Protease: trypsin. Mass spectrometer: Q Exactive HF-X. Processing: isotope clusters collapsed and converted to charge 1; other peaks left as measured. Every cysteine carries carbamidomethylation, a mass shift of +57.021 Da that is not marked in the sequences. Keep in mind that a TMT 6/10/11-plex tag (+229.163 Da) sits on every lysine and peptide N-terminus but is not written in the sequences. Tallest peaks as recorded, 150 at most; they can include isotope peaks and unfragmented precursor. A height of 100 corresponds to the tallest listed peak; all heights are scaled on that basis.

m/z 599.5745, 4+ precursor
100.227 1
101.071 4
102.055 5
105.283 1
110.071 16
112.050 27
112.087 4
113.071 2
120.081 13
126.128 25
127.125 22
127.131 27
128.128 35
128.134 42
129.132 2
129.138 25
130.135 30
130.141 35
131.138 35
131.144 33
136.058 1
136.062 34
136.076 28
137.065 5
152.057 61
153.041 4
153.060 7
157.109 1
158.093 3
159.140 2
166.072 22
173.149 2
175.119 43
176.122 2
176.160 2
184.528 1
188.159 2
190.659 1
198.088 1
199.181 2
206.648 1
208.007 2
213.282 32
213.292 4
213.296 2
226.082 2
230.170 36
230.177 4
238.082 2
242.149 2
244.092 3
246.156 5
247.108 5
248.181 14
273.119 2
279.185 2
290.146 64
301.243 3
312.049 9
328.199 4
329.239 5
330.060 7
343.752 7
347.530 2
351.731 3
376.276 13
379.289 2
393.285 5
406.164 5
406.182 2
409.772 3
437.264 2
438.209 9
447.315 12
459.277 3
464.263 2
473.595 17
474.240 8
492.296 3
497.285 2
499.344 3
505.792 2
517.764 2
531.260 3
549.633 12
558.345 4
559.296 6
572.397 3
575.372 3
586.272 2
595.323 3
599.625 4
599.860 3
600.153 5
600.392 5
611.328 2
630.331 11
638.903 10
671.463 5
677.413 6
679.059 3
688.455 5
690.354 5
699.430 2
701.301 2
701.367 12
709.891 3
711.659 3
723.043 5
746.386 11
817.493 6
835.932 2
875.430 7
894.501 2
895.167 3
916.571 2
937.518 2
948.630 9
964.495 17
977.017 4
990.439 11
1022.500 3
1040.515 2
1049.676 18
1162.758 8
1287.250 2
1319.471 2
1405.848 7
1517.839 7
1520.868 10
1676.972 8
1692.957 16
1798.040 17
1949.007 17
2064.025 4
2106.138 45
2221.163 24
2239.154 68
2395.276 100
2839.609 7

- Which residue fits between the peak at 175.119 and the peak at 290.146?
  The residue mass of aspartate (D) is 115.027, which matches the gap of 115.027.

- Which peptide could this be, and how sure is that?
  * VKVYTLNEDRQWDDR - 99%

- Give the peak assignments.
  y1 (175.119), y2 (290.146), y6^2 (438.209), y7 (990.439), b1 (329.239), b2^2 (343.752), b3^2 (393.285), b4 (948.630), b5 (1049.676), b6 (1162.758), b7^2 (638.903), b8 (1405.848), b9 (1520.868), b10 (1676.972), b13 (2106.138), b14 (2221.163), y1-H2O (157.109), y1-NH3 (158.093), y2-NH3 (273.119), y5-H2O (701.301), b11-NH3^2 (894.501), a1 (301.243), p-NH3^4 (595.323), p (2395.276), DRQW internal (586.272), imm Q (101.071), imm E (102.055), imm R-NH3 (112.087), imm Y (136.076), whole tag (230.170), tag reporter (126.128), tag reporter (127.125), tag reporter (127.131), tag reporter (128.128), tag reporter (128.134), tag reporter (129.132), tag reporter (129.138), tag reporter (130.135), tag reporter (130.141), tag reporter (131.138), tag reporter (131.144), y1+i (176.122)